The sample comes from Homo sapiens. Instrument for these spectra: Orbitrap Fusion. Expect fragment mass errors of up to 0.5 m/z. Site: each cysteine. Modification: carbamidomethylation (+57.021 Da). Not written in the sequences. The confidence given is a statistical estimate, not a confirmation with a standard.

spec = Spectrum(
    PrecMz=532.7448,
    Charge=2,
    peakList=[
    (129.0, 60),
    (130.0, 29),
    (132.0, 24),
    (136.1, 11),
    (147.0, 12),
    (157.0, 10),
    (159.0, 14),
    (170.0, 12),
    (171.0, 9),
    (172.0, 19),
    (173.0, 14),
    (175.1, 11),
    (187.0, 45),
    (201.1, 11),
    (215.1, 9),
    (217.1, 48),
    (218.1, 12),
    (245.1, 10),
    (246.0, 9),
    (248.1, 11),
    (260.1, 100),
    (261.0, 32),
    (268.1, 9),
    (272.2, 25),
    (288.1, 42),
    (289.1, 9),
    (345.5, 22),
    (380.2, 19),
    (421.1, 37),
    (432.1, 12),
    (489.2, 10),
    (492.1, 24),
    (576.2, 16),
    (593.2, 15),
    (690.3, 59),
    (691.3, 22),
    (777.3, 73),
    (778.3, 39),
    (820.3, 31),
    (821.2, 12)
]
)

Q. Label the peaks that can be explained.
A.
y1 +K 147.0
y4 +CGG 421.1
y5 +A 492.1
y6 +T 593.2
y7 +P 690.3
y7^2+ 345.5
y8 +S 777.3
b2 +TW 288.1
y1-H2O 129.0
y2-NH3 187.0
y6-NH3 576.2
a2 260.1
W immonium 159.0
y7 isotope 691.3
y8 isotope 778.3

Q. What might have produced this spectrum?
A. TWSPTACGGK 0.99

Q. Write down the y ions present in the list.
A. y1, y4, y5, y6, y7 and y8.

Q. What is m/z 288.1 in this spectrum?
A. Ion: b2. m/z: 288.1. Corresponds to the first 2 residues (TW), charge 1+.

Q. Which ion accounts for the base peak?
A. m/z 260.1 = a2; the first 2 residues (TW), charge 1+, minus CO.

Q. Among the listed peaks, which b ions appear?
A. b2.